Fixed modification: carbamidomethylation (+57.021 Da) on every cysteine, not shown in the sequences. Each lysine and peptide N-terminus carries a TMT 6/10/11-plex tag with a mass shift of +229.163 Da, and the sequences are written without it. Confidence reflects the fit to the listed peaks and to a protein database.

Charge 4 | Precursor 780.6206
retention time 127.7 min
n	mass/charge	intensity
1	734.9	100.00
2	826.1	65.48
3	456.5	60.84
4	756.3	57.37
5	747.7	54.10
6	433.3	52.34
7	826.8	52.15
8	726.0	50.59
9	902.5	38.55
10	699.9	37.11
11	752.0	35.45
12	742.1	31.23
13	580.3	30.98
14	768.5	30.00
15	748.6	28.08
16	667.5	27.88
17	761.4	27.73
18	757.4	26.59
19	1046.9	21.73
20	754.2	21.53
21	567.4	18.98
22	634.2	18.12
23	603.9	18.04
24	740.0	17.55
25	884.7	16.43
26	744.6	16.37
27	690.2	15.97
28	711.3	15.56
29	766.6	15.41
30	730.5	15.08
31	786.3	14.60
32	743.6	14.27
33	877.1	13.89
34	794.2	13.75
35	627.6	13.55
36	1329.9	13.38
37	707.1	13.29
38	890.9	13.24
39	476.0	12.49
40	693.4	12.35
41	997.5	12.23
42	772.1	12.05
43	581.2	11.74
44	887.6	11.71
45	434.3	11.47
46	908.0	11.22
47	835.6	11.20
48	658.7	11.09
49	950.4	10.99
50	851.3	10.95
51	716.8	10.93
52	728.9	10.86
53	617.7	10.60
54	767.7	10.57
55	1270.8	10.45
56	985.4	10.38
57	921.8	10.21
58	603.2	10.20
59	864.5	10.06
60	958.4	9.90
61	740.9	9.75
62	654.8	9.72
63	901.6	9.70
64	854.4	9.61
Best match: PGTSTAGTPDGPEAPPGPDAS[Phospho]PDASFGK - 0.75; else PGTSTAGT[Phospho]PDGPEAPPGPDASPDASFGK - 0.10
Ion assignments, taking the likeliest candidate: 433.3 y2+ | 434.3 y2+ isotope | 476.0 y7++ | 580.3 y3+ | 581.2 y3+ isotope | 667.5 y4+ | 726.0 b14-H2O++ | 734.9 b14++ | 756.3 precursor-H3PO4++++ | 826.1 y14++ | 902.5 b8+ | 950.4 y7+ | 1270.8 b25++

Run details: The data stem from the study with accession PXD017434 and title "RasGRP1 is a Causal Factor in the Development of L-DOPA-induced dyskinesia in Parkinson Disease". The origin of the sample is Mus musculus. Proteins were cut into peptides with trypsin. Instrument: Orbitrap Fusion (fragmentation by CID). Fragments were measured at unit resolution, so match them within 0.5 m/z.